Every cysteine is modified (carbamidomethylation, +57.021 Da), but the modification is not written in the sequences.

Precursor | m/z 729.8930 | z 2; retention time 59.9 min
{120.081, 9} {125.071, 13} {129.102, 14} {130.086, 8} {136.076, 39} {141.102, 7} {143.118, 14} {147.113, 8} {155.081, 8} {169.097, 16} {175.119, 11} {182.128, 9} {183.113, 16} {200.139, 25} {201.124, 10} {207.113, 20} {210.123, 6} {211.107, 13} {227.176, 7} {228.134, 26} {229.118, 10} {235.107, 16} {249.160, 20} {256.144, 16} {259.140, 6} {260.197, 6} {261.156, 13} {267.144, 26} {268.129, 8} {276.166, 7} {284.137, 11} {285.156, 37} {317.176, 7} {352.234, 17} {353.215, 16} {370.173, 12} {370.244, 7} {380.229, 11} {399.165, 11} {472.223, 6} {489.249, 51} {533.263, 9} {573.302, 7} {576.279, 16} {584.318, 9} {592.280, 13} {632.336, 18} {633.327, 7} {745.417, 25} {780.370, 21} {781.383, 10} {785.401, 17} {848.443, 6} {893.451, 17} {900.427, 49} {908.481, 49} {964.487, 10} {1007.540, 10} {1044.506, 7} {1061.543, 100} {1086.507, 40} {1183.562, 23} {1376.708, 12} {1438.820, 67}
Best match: QVGIPAIGFSPMNK (99%)
Modifications: none
Molecular formula: C66H107N17O18S
Mass error: +0.9 ppm
Share of listed intensity explained: 38%
Bond coverage: 10 of 13
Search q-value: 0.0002
Organism: Apis mellifera
Order taken from the database: Q1-V2, G8-F9, P11-M12
Fragment assignments:
{120.081, 9}[immonium F] {125.071, 13}[none] {129.102, 14}[y(1)-18] {130.086, 8}[y(1)-17] {136.076, 39}[none] {141.102, 7}[none] {143.118, 14}[none] {147.113, 8}[y(1)] {155.081, 8}[none] {169.097, 16}[none] {175.119, 11}[none] {182.128, 9}[none] {183.113, 16}[none] {200.139, 25}[a(2)] {201.124, 10}[none] {207.113, 20}[none] {210.123, 6}[b(2)-18] {211.107, 13}[b(2)-17] {227.176, 7}[none] {228.134, 26}[b(2)] {229.118, 10}[none] {235.107, 16}[none] {249.160, 20}[none] {256.144, 16}[none] {259.140, 6}[none] {260.197, 6}[none] {261.156, 13}[y(2)] {267.144, 26}[b(3)-18] {268.129, 8}[b(3)-17] {276.166, 7}[none] {284.137, 11}[none] {285.156, 37}[b(3)] {317.176, 7}[none] {352.234, 17}[none] {353.215, 16}[none] {370.173, 12}[none] {370.244, 7}[none] {380.229, 11}[b(4)-18] {399.165, 11}[none] {472.223, 6}[y(4)-17] {489.249, 51}[y(4)] {533.263, 9}[none] {573.302, 7}[int. PAIGFS] {576.279, 16}[y(5)] {584.318, 9}[none] {592.280, 13}[none] {632.336, 18}[none] {633.327, 7}[none] {745.417, 25}[none] {780.370, 21}[y(7)] {781.383, 10}[none] {785.401, 17}[none] {848.443, 6}[none] {893.451, 17}[y(8)] {900.427, 49}[none] {908.481, 49}[none] {964.487, 10}[y(9)] {1007.540, 10}[none] {1044.506, 7}[none] {1061.543, 100}[y(10)] {1086.507, 40}[none] {1183.562, 23}[none] {1376.708, 12}[none] {1438.820, 67}[none]
Looks chimeric with: LYPWDSSSTYIK [z=2] - 260.197 [y(2)], 785.401 [y(7)], 900.427 [y(8)], 1086.507 [y(9)], 1183.562 [y(10)]

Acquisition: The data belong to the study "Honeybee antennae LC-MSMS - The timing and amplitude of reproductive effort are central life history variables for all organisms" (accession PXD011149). Taxonomy: Apis mellifera. Digestion: trypsin. Analysis was carried out on Q Exactive.